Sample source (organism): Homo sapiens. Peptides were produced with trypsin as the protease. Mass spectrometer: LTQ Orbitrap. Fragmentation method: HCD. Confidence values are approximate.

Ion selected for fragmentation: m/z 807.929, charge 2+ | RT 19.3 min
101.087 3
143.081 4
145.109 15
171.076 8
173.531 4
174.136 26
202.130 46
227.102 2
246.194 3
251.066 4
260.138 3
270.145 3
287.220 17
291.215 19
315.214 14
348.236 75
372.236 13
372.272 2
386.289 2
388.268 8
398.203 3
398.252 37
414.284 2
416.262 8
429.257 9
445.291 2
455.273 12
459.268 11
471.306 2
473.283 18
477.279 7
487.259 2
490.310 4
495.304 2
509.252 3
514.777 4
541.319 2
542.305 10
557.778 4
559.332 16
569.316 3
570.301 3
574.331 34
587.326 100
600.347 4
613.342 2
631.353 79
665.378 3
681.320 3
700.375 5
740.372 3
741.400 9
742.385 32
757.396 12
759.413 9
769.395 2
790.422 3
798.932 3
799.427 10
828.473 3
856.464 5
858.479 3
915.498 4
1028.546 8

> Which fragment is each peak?
internal-P(ox)G-CO (143.081); whole tag (145.109); internal-P(ox)G (171.076); a1 (174.136); b1 (202.130); internal-PE (227.102); internal-P(ox)GV (270.145); a2 (287.220); y1 (291.215); b2 (315.214); y2 (348.236); a3 (388.268); internal-P(ox)GVQ (398.203); b3-H2O (398.252); b3 (416.262); a4 (445.291); b4-H2O (455.273); y3-H2O (459.268); b4 (473.283); y3 (477.279); y9++ (514.777); a5 (559.332); b5-H2O (569.316); b5-NH3 (570.301); y4 (574.331); b5 (587.326); y5-H2O (613.342); y5 (631.353); b6 (700.375); b7-NH3 (740.372); y6-H2O (741.400); y6-NH3 (742.385); b7 (757.396); y6 (759.413); precursor-H2O++ (798.932); precursor-NH3++ (799.427); a8 (828.473); b8 (856.464); y7 (858.479); y8 (915.498); y9 (1028.546)

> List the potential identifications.
(itraq4)-GLTGNP(ox)GVQGPEGK(itraq4)
Assignment confidence: 90%

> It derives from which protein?
Collagen alpha-2(V) chain (COL5A2, P05997), residues 573 to 586.